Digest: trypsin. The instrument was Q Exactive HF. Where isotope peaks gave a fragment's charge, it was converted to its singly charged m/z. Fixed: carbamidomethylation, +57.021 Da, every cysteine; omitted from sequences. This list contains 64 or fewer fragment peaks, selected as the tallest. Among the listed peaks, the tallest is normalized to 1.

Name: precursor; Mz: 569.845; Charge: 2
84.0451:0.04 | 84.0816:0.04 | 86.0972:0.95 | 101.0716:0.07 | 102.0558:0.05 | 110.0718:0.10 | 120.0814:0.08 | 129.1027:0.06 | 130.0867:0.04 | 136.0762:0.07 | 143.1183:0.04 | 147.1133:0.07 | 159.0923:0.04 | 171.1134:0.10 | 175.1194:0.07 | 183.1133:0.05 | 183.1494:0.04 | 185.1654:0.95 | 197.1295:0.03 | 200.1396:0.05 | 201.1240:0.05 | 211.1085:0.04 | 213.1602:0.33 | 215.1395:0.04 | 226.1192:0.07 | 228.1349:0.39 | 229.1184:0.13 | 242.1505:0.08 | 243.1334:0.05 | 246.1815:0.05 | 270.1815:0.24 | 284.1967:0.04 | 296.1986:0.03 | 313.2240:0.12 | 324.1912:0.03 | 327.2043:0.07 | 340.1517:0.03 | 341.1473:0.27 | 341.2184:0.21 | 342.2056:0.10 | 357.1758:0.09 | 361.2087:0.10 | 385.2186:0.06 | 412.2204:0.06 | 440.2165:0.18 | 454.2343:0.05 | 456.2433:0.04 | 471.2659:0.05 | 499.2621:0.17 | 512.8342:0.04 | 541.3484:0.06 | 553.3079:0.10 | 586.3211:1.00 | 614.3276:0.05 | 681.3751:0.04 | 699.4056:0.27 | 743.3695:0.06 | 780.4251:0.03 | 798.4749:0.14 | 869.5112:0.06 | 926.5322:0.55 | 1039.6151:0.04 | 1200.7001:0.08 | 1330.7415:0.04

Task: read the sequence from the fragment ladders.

The precursor sits at m/z 569.845 with charge 2+, so the neutral mass is 1137.675 Da.

y series, read from the C-terminus, starting from water plus a proton (19.018):
y1 147.1133: +128.0955 = K
y2 246.1815: +99.0682 = V
y3 361.2087: +115.0272 = D
y5 586.3211: +225.1124 = tentatively P + Q, order unknown
y6 699.4056: +113.0845 = L/I
y7 798.4749: +99.0693 = V
y8 869.5112: +71.0363 = A
y9 926.5322: +57.0210 = G
y10 1039.6151: +113.0829 = L/I
Remainder from the last y ion to MH+: 99.07 = V

b ladder (N-terminus first), start = proton (1.007):
b2 213.1602: +212.1529 = tentatively L/I + V, order unknown
b3 270.1815: +57.0213 = G
b4 341.2184: +71.0369 = A

These steps get as far as VLGAVL{225.1124}DVK, leaving the gaps open. L = Leu or Ile.

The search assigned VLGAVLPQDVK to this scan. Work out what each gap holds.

225.1124 = PQ (calculated 225.111)
Whole peptide: calculated 1137.676 Da, measured 1137.675.

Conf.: confident
Annotated peaks: 84.0451: imm(Q-NH3); 84.0816: imm(K-NH3); 86.0972: imm(L/I); 101.0716: imm(Q); 129.1027: y1-H2O; 130.0867: y1-NH3; 143.1183: int(LG-CO); 147.1133: y1; 171.1134: int(LG); 185.1654: a2; 213.1602: b2; 226.1192: int(PQ); 228.1349: int(GAV); 242.1505: int(LGA); 246.1815: y2; 270.1815: b3; 284.1967: int(AVL); 313.2240: a4; 341.1473: int(PQD); 341.2184: b4; 361.2087: y3; 440.2165: int(PQDV); 586.3211: y5; 699.4056: y6; 798.4749: y7; 869.5112: y8; 926.5322: y9; 1039.6151: y10